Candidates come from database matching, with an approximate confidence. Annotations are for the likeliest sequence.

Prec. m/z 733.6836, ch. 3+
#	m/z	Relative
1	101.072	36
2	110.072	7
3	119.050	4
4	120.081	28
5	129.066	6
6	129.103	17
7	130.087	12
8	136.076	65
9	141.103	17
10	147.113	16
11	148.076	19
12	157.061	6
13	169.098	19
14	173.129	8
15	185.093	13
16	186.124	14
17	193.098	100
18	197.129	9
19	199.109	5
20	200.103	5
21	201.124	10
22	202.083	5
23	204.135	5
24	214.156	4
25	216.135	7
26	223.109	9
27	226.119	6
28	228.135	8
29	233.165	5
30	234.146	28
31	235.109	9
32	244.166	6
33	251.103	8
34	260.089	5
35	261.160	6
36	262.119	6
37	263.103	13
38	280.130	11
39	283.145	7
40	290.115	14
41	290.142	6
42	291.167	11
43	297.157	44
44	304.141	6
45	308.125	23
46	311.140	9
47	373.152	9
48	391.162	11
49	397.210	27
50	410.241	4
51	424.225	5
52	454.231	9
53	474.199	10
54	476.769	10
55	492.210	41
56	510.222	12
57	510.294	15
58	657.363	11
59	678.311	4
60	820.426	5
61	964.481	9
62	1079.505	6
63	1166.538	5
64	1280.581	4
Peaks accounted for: immonium Q 101.072, immonium F 120.081, y1-H2O+ 129.103, y1-NH3+ 130.087, immonium Y 136.076, PA-CO internal 141.103, y1+ 147.113, PA internal 169.098, a1+ 193.098, y3++ 199.109, AQ internal 200.103, NS internal 202.083, y2-H2O+ 216.135, SY-CO internal 223.109, LN internal 228.135, FL-CO internal 233.165, y2+ 234.146, SY internal 251.103, SDG internal 260.089, FL internal 261.160, a2+ 280.130, YF-CO internal 283.145, b2-H2O+ 290.115, PAQ internal 297.157, b2+ 308.125, YF internal 311.140, b3-H2O+ 391.162, y3+ 397.210, PAQL internal 410.241, YFL internal 424.225, y7++ 454.231, b4-H2O+ 492.210, b4+ 510.222, y4+ 510.294, y5+ 657.363, b6+ 678.311, y6+ 820.426, y8+ 964.481, y9+ 1079.505, y10+ 1166.538, y11+ 1280.581
Peptide call: (+57.02)-YSTTPAQLNSDGSYFLYSK
Estimated probability: 75%

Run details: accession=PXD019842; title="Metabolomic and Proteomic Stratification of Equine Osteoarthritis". Sample species: Equus caballus. Sample conditions: material: synovial fluid; extract: native (no depletion). Digestion: trypsin. Acquisition was done on Q Exactive.